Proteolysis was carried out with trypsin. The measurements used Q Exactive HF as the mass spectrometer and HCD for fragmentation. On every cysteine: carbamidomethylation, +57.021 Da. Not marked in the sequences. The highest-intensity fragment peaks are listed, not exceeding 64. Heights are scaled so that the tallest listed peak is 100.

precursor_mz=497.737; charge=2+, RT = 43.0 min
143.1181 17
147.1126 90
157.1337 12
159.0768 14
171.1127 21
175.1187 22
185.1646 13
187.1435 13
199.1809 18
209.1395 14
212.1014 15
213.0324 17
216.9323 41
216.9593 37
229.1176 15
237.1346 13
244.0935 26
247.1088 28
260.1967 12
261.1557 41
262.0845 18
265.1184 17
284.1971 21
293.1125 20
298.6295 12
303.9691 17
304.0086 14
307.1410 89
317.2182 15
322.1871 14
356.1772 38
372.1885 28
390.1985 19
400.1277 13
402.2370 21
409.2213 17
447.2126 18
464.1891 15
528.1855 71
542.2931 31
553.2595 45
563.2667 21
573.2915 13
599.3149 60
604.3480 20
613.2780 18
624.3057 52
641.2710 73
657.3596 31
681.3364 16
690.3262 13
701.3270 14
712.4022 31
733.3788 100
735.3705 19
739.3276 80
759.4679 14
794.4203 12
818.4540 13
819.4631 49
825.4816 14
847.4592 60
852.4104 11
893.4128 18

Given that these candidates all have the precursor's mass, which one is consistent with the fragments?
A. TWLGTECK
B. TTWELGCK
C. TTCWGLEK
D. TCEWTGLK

Best fit: D
Ion types: b and y; matched: 4 for A, 4 for B, 3 for C and 8 for D.

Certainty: 0.99
Labelled peaks: y1 at 147.1126 | y2 at 260.1967 | y3 at 317.2182 | y5 at 604.3480 | y6 at 733.3788 | y7 at 893.4128 | y7²⁺ at 447.2126 | b2 at 262.0845
Probable co-eluting peptide: DM(+15.99)HQILDAYENK, 3+, precursor 498.23. Ions: y2 at 261.1557 | y3 at 390.1985 | b3 at 400.1277 | b4 at 528.1855 | y4 at 553.2595 | b5 at 641.2710 | y6 at 739.3276 | y7 at 852.4104